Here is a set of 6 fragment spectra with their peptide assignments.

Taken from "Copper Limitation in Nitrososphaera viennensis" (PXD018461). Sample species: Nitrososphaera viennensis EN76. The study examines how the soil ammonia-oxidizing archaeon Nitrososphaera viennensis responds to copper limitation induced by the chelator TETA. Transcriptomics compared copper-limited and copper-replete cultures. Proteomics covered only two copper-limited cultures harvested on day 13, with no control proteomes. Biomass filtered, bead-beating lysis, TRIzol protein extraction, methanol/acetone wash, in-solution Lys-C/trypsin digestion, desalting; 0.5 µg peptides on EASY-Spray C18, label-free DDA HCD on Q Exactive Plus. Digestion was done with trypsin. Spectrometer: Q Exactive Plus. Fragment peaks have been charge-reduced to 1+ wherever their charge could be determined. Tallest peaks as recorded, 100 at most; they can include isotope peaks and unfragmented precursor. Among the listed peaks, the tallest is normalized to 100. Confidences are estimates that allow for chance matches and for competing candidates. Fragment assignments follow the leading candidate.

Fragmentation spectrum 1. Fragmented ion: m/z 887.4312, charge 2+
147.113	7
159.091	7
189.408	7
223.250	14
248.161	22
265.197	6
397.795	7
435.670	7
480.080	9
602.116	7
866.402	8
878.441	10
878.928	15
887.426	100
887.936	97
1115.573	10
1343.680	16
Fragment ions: 147.113 = y1+ +K, 248.161 = y2+ +T, 1115.573 = y9+, 1343.680 = y11+ +EV, 878.441 = p-H2O++, 878.928 = p-NH3++, 887.426 = p++, 159.091 = imm(W)
Candidate: ESVDEVHRSPFGWTK, very likely, 90%

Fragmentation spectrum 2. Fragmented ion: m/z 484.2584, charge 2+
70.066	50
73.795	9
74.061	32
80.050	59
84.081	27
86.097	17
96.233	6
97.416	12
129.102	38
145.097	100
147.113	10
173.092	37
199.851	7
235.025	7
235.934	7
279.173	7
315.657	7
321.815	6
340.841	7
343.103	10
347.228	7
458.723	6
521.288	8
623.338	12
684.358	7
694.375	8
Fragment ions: 147.113 = y1+ +K, 347.228 = y3+ +SI, 623.338 = y5+ +FE, 694.375 = y6+ +A, 173.092 = b2+ +TA, 129.102 = y1-H2O+, 74.061 = a1+, 145.097 = a2+, 84.081 = imm(K-NH3), 86.097 = imm(L/I)
Candidate: TATAFESIK, near certain, 99%

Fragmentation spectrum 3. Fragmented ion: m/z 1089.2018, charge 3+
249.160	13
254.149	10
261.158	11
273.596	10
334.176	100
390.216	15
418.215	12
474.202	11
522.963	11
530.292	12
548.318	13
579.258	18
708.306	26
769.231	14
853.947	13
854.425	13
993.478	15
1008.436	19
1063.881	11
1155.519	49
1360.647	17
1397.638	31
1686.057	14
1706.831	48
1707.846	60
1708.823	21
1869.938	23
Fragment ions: 261.158 = y2+ +NK, 579.258 = y5+ +TC(+57.02)G, 708.306 = y6+ +E, 1008.436 = y9+ +QTA, 1155.519 = y10+ +F, 1397.638 = y12+ +NK, 1706.831 = y15+ +PVI, 853.947 = y15++, 1869.938 = y16+ +Y, 334.176 = b3+ +GLY, 548.318 = b5+ +LT, 530.292 = b5-H2O+, 390.216 = internal-NKF, 474.202 = internal-AC(+57.02)LE, 1707.846 = y15+ isotope
Candidate: GLYLTAC(+57.02)LEFLDYPVINKFQTAETC(+57.02)GNK, very likely, 90%

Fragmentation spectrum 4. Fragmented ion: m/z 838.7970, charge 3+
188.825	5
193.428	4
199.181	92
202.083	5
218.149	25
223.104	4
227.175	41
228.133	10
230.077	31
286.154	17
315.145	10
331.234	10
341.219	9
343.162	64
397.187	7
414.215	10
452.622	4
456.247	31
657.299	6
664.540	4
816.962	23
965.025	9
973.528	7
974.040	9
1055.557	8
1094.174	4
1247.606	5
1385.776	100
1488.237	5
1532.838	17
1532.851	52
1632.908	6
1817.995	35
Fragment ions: 218.149 = y2+ +AK, 331.234 = y3+ +I, 1385.776 = y12+, 1532.851 = y13+ +F, 1817.995 = y15+ +WV, 973.528 = y16++ +Q, 227.175 = b2+ +LL, 341.219 = b3+ +N, 456.247 = b4+ +D, 965.025 = y16-NH3++, 199.181 = a2+, 202.083 = internal-ND-CO, 228.133 = internal-LN, 230.077 = internal-ND, 286.154 = internal-WV, 315.145 = internal-QW, 343.162 = internal-LND, 414.215 = internal-QWV
Candidate: LLNDIQWVFPLADRPYLEIAK, very likely, 90%

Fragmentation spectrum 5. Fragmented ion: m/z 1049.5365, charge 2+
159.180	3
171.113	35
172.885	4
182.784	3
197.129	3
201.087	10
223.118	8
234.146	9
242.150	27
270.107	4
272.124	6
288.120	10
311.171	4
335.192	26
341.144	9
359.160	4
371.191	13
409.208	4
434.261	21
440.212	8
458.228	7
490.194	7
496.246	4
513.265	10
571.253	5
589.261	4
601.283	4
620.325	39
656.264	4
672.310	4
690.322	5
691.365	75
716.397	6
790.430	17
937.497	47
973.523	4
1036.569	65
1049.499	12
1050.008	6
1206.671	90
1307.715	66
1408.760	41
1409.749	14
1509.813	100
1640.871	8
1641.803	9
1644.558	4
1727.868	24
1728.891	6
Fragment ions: 234.146 = y2+ +SK, 335.192 = y3+ +T, 434.261 = y4+ +V, 620.325 = y6+ +GE, 691.365 = y7+ +A, 790.430 = y8+ +V, 937.497 = y9+ +F, 1036.569 = y10+ +V, 1206.671 = y12+ +GI, 1307.715 = y13+ +T, 1408.760 = y14+ +T, 1509.813 = y15+ +T, 1640.871 = y16+ +M, 1727.868 = y17+ +S, 171.113 = b2+ +VA, 242.150 = b3+ +A, 371.191 = b4+ +E, 458.228 = b5+ +S, 589.261 = b6+ +M, 690.322 = b7+ +T, 440.212 = b5-H2O+, 571.253 = b6-H2O+, 672.310 = b7-H2O+, 201.087 = internal-AE, 270.107 = internal-AES-H2O, 272.124 = internal-AAE, 288.120 = internal-AES
Candidate: VAAESMTTTGIVFVAGEVTSK, near certain, 99%

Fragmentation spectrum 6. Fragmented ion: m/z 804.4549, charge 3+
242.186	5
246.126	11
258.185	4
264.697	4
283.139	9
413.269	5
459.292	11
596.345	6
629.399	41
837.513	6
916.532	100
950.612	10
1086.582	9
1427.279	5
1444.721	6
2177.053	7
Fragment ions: 459.292 = y4+, 629.399 = y6+ +GI, 916.532 = y9+ +GMV, 242.186 = b2+ +IK, 837.513 = b8+, 950.612 = b9+ +I, 1444.721 = y16-NH3+, 283.139 = internal-PGQ, 596.345 = internal-PGQTVL
Candidate: IKPGQTVLIMGGGSGVGMVGIQIAK, very likely, 90%